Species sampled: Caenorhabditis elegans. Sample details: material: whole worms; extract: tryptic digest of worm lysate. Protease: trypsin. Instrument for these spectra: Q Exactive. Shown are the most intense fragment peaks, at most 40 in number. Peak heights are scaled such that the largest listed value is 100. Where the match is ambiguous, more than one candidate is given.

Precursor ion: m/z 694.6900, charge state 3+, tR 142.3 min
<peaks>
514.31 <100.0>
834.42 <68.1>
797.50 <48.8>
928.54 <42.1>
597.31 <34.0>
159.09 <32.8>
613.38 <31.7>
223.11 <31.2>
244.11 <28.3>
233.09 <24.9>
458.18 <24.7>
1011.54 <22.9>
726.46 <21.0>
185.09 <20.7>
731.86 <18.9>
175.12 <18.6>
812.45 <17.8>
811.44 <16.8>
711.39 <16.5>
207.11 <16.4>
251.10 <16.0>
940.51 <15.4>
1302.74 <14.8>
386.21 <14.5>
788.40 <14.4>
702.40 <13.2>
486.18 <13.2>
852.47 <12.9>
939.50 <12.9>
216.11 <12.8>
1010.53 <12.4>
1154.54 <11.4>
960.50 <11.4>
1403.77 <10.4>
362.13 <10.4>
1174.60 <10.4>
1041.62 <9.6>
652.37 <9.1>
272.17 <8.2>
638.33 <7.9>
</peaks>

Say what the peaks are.
ion	m/z
y4	514.31
y5 +V	613.38
y6 +L	726.46
y7 +A	797.50
y8 +M	928.54
y9 +L	1041.62
y11 +FN	1302.74
y12 +T	1403.77
y12++	702.40
b2 +YS	251.10
b10	1154.54
b2-H2O	233.09
b3-H2O	362.13
a2	223.11

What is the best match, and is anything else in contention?
YSEGEITFNLMALVPNRK 90%

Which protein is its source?
Ubiquitin carboxyl-terminal hydrolase ubh-4 (ubh-4, Q09444), residues 206 to 223.

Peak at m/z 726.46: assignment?
Ion y6 is the peak at m/z 726.46: the last 6 residues (LVPNRK), charge 1+.

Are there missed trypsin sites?
Cleavage did not occur after R17; the total is 1.